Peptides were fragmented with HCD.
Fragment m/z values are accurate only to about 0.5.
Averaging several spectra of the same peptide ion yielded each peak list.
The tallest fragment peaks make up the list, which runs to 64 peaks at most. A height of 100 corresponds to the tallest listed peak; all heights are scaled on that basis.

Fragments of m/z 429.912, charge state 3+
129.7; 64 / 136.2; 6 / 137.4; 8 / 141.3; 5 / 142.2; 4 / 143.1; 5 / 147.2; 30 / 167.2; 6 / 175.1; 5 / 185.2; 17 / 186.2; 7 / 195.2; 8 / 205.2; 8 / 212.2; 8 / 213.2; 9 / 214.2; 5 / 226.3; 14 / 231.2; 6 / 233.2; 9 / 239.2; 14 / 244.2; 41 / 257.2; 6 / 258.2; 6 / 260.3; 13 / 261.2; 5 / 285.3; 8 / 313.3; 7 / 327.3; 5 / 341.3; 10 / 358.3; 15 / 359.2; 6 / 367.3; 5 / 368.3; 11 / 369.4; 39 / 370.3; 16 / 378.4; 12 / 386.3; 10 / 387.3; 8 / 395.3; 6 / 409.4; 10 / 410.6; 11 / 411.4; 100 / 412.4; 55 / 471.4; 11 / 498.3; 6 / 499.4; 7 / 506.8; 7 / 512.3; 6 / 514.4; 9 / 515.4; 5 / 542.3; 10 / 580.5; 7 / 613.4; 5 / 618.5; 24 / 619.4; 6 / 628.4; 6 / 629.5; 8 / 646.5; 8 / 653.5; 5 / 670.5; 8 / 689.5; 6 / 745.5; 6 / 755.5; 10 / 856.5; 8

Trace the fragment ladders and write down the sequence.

Since the precursor at m/z 429.912 has charge 3+, its neutral mass is 1286.714 Da.

y ladder as read from the C-terminus, with water plus a proton (19.018) as the base:
y1 147.2: +128.2 = K/Q
y2 244.2: +97.0 = P
y3 358.3: +114.1 = N
y4 471.4: +113.1 = L/I
y5 618.5: +147.1 = F
y6 755.5: +137.0 = H
y7 856.5: +101.0 = T
Spacing between the final y ion and MH+: 431.2 = a gap that this step does not resolve

The steps fix [431.2]THFLNP(K/Q), where a mass stands for residues that they leave open. Mass does not tell L from I, so L stands for either.

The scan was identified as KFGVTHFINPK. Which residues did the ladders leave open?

- KFGV: calculated 431.253, observed 431.2
Its calculated mass is 1286.714 Da, and the precursor gives 1286.714.

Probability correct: 99%
Fragment assignments: {"244.2": "y2", "147.2": "y1", "618.5": "y5", "358.3": "y3", "226.3": "y2-H2O", "378.4": "y6^2", "471.4": "y4", "341.3": "y3-NH3", "409.4": "b7^2", "755.5": "y6", "856.5": "y7", "670.5": "b6", "506.8": "y9^2", "580.5": "y10^2", "167.2": "b3^2", "619.4": "y5 13C"}